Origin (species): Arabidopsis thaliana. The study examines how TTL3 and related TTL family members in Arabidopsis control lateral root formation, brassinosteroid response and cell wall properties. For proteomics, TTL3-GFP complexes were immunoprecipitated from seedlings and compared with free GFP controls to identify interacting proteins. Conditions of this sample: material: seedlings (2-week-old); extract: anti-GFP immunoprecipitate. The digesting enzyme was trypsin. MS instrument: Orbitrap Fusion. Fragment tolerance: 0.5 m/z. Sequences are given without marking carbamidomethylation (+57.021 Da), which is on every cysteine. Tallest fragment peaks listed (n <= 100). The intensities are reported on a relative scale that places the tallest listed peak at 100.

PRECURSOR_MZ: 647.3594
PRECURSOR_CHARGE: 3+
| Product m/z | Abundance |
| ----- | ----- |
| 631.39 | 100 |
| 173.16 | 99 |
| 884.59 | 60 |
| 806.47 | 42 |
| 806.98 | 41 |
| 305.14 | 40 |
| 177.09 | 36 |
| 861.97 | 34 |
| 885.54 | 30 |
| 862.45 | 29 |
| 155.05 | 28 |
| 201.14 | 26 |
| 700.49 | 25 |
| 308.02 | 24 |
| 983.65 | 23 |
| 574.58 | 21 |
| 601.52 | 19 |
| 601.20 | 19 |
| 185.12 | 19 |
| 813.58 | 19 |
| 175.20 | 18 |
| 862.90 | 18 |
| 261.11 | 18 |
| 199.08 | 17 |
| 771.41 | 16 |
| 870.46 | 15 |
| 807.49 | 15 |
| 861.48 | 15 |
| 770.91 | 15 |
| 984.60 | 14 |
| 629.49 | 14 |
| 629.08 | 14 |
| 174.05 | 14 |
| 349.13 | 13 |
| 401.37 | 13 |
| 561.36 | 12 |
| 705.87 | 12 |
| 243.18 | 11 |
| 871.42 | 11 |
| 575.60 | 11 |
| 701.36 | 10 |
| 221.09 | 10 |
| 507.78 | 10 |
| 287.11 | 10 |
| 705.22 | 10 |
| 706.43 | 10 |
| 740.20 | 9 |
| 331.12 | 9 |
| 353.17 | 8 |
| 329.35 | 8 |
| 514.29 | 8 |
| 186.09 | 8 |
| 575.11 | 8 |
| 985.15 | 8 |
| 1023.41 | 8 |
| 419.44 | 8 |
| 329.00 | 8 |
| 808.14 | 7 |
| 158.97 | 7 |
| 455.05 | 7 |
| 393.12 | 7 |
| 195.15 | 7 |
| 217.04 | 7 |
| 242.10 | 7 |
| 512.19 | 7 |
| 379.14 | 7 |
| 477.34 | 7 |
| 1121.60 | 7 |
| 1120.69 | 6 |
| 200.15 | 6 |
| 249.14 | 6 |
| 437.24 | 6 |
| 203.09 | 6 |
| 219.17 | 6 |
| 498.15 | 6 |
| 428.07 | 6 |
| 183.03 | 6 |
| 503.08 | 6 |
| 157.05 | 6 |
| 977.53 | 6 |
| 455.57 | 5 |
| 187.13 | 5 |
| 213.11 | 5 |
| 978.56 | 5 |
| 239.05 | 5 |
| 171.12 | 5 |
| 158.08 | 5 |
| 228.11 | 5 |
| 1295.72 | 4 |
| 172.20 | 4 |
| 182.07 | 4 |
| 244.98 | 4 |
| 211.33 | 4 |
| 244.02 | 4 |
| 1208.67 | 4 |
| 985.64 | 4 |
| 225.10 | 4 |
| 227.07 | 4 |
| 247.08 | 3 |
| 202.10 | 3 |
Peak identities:
  175.20 y1
  401.37 y3
  601.52 y5
  700.49 y6
  813.58 y7
  884.59 y8
  983.65 y9
  1120.69 y10
  561.36 y10 2+
  771.41 y14 2+
  806.47 y15 2+
  870.46 y16 2+
  201.14 b2
  861.48 y16-H2O 2+
  183.03 b2-H2O
  173.16 a2
  514.29 y4 or b5-NH3
  701.36 y6 13C
  885.54 y8 13C
  984.60 y9 13C
Proposed peptide: SLQAMDSSHVALVSLLLR
Assignment confidence: 0.99
Monoisotopic mass: 1939.0561 Da
Share of listed intensity explained: 34%
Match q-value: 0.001
Termini: one end was not made by the enzyme
Residues whose order the peaks leave open: S1-L2, M5-S8, S14-L15